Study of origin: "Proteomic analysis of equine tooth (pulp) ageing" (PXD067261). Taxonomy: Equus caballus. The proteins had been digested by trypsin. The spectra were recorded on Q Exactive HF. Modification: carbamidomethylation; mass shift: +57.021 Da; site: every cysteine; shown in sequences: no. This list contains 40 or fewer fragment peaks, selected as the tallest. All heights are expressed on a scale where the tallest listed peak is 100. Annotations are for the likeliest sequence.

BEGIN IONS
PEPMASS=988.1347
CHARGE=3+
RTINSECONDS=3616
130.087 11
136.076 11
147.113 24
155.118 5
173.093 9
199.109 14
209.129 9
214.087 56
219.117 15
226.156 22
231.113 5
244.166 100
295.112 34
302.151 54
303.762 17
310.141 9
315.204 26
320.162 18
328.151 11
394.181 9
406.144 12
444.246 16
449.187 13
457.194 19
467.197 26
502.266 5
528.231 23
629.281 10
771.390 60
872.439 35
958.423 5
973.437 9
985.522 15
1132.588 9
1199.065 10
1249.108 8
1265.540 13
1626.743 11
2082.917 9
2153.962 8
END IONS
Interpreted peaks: 130.087 (y1-17), 136.076 (imm Y), 147.113 (y1), 173.093 (b2), 199.109 (TP internal), 226.156 (y2-18), 244.166 (y2), 295.112 (FM(ox) internal), 302.151 (b3-18), 310.141 (PTE-18 internal), 315.204 (y3), 320.162 (b3), 328.151 (PTE internal), 394.181 (FM(ox)V internal), 444.246 (y4), 449.187 (b4-18), 457.194 (PTEE internal), 467.197 (b4), 502.266 (b5-64), 528.231 (PTEEA internal), 771.390 (y7), 872.439 (y8), 985.522 (y9), 1132.588 (y10), 1199.065 (y21(2+))
Likeliest peptide: ATFM(ox)VGSYGPRPEEYEFLTPTEEAPK
Est. probability: 0.90
Mods: oxidation on M4
Chemical formula: C134H196N30O44S
Monoisotopic mass: 2961.3742 Da
Precursor error: +2.7 ppm
Explained intensity: 75%
Bonds covered: 12 of 25
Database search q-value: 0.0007
Neutral mass: 2961.382 Da
Stretches of unproven order: A1-T2, G6-E16, P20-E22